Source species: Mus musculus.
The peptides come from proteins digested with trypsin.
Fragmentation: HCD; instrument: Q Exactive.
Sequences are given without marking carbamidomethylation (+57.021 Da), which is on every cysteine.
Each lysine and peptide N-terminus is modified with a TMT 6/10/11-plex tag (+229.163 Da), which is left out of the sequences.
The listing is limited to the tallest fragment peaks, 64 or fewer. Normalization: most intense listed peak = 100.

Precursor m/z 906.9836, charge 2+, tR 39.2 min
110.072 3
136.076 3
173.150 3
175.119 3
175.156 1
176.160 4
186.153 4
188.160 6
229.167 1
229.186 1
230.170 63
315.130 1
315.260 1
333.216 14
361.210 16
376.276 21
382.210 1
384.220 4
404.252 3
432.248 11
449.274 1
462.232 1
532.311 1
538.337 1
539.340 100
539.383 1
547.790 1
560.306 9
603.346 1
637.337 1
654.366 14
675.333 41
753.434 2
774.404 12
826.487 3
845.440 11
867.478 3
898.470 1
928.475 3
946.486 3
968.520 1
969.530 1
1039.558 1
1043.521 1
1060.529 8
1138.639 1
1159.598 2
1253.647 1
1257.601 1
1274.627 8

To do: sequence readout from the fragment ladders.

Precursor at m/z 906.9836 and 2+, hence neutral mass 1811.953 Da.

Reading the y ions from the C-terminus, with water plus a proton (19.018) as the start:
y1 376.276: +357.258 = K(+229.16)
y2 539.340: +163.064 = Y
y3 654.366: +115.026 = a mass that would fit D
y4 753.434: +99.068 = V
y5 867.478: +114.044 = N
y6 968.520: +101.042 = T
y7 1039.558: +71.038 = A
y8 1138.639: +99.081 = V
y9 1253.647: +115.008 = D
Final y -> MH+: 559.31 = residues not identified by this step

b ladder, starting at 1.007 for a proton, read from the N-terminus:
b1 361.210: +360.203 = M with the terminal +229.16
b2 432.248: +71.038 = A
b3 560.306: +128.058 = Q
b4 675.333: +115.027 = D
b5 774.404: +99.071 = V
b6 845.440: +71.036 = A
b7 946.486: +101.046 = T
b8 1060.529: +114.043 = N
b9 1159.598: +99.069 = V
b10 1274.627: +115.029 = a mass that would fit D
(MH+ - H2O) less the final b ion: 520.32 = a gap that may be K(+229.16) + Y (this step gives no order)

So far the sequence reads MAQDVATNV[gap 115.029]YK, with masses in place of the unread parts.

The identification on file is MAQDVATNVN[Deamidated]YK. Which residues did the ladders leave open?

N[Deamidated] weighs 115.027, for the gap of 115.029.
Total: 1811.949 Da calculated, 1811.953 Da from the precursor.

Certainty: almost certain, 99%
Marked peaks: 136.076 [imm Y]; 230.170 [tag ion]; 315.130 [internal AQD]; 333.216 [a1+]; 361.210 [b1+]; 376.276 [y1+]; 404.252 [a2+]; 432.248 [b2+]; 532.311 [a3+]; 539.340 [y2+]; 560.306 [b3+]; 637.337 [y3-NH3+]; 654.366 [y3+]; 675.333 [b4+]; 753.434 [y4+]; 774.404 [b5+]; 845.440 [b6+]; 867.478 [y5+]; 898.470 [prec-NH3++]; 928.475 [b7-H2O+]; 946.486 [b7+]; 968.520 [y6+]; 969.530 [y6+ M+1]; 1039.558 [y7+]; 1060.529 [b8+]; 1138.639 [y8+]; 1159.598 [b9+]; 1253.647 [y9+]; 1257.601 [b10-NH3+]; 1274.627 [b10+]